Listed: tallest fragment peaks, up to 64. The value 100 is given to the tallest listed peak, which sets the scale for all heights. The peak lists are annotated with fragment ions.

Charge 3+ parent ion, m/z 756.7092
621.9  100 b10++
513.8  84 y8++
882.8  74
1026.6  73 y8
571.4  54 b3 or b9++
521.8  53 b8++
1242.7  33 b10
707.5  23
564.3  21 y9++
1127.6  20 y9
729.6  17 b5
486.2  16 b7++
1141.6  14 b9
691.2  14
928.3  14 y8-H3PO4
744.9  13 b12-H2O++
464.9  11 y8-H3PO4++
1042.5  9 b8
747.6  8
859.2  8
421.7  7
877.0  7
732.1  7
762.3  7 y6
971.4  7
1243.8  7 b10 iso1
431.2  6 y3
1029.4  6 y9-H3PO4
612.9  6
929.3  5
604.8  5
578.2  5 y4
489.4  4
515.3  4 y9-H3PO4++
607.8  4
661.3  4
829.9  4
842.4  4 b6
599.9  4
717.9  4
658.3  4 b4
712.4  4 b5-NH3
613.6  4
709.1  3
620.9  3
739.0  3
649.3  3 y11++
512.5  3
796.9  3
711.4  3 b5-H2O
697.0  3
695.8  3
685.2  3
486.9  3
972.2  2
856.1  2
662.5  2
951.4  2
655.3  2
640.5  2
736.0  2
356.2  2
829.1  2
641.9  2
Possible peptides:
1. (tmt)-VNQSALEAVTPS(ph)PSFQQR [good]
2. (tmt)-VNQSALEAVTPSPS(ph)FQQR [speculative]
Too few site-determining ions to place the modification firmly.
Modified residues: a TMT 6/10/11-plex tag on the N-terminus and phosphorylation on S12
Mass error: -4.1 ppm
From protein: DCC-interacting protein 13-alpha (APPL1, Q9UKG1)
Taxon: Homo sapiens
Measured neutral mass: 2267.106 Da

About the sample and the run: Organism of origin: Homo sapiens. The study examines how short (3 h) amino acid withdrawal remodels the phosphoproteome of cytosolic and nuclear fractions of HEK293T cells. Fractionated samples from fed and starved cells were combined by TMT labelling, enriched for phosphopeptides and split into high-pH fractions. Sample details: strain: HEK293T; material: cells; extract: phosphopeptide enrichment (Fe-NTA); fraction: 6. Proteolytic enzyme: trypsin. The peptide ions were fragmented by CID; the mass spectrometer was Orbitrap Fusion Lumos. MS2 resolution: low (0.5 m/z tolerance).